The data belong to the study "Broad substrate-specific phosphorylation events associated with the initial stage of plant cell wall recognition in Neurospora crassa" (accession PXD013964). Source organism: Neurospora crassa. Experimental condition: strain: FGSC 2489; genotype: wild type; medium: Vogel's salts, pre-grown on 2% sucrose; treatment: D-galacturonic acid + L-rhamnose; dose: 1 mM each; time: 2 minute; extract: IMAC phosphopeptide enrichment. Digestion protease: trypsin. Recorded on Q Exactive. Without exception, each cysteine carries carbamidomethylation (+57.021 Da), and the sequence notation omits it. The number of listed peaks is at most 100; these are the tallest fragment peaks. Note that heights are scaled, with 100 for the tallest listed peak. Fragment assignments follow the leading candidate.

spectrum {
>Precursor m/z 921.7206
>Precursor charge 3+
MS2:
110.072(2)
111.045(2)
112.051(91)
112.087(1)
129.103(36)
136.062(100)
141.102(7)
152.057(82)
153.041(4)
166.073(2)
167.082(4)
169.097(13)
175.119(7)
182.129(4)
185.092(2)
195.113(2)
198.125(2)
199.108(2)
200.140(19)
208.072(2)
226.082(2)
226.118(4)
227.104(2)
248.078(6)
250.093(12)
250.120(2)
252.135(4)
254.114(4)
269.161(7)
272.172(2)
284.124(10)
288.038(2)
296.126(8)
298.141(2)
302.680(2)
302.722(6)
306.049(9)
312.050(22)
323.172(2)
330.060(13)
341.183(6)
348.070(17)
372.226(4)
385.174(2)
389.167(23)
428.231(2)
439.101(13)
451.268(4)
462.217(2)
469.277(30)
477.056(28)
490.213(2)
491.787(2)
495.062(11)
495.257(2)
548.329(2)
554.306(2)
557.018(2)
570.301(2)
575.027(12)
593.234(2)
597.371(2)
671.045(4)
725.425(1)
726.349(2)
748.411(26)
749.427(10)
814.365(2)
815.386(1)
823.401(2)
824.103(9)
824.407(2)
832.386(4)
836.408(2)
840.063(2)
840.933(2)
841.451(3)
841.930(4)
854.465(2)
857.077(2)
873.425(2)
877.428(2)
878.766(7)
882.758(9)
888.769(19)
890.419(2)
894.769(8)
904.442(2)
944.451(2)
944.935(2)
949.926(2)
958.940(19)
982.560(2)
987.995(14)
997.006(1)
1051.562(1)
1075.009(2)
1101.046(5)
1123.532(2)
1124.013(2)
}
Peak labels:
372.23 → y3 +PQK
469.28 → y4 +P
597.37 → y5 +K
725.43 → y6 +Q
854.47 → y7 +E
982.56 → y8 +K
491.79 → y8++
548.33 → y9++ +L
200.14 → b2 +AK
593.23 → b5 +S[Phospho]PE
129.10 → y1-H2O
451.27 → y4-H2O
182.13 → b2-H2O
269.16 → b3-H3PO4
495.26 → b5-H3PO4
Call: AKS[Phospho]PEPAES[Phospho]AS[Phospho]EDELKEQKPPQK
Assignment confidence: probable
Calculated mass: 2762.1490 Da
Precursor error: -3.3 ppm
From protein: SGS-domain-containing protein (NCU01118, F5HGH3)
Observed mass: 2762.140 Da